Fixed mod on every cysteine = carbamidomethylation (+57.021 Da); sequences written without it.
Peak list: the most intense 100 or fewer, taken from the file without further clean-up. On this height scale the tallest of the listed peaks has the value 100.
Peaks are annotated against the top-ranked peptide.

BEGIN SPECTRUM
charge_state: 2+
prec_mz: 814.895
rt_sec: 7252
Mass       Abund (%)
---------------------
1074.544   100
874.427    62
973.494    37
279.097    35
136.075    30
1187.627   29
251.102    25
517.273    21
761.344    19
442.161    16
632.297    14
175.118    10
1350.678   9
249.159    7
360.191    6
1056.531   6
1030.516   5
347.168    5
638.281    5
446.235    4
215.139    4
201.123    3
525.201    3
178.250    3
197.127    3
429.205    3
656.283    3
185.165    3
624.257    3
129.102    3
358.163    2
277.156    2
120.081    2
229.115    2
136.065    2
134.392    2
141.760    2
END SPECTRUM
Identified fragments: 1074.54 is y10; 874.43 is y8; 973.49 is y9; 279.10 is b2; 136.08 is imm(Y); 1187.63 is y11; 251.10 is a2; 517.27 is y5; 761.34 is y7; 442.16 is b3; 632.30 is y6; 175.12 is y1; 1350.68 is y12; 249.16 is internal YI-28; 1056.53 is y10-18; 347.17 is y3; 638.28 is b5-18; 446.24 is y4; 215.14 is internal IT; 201.12 is internal TV; 197.13 is internal IT-18; 429.21 is y4-17; 358.16 is internal LED; 277.16 is internal YI
Assignment: DYYITVLEDAVGDR (99%)
PTMs: none | Intensity explained: 92% | Backbone bonds with an ion: 11 of 13 | Neutral mass: 1627.775 Da

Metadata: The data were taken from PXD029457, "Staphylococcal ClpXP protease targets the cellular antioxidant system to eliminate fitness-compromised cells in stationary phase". The sample under study is from Staphylococcus aureus. Proteins were digested with trypsin. The instrument used was Orbitrap Fusion Lumos.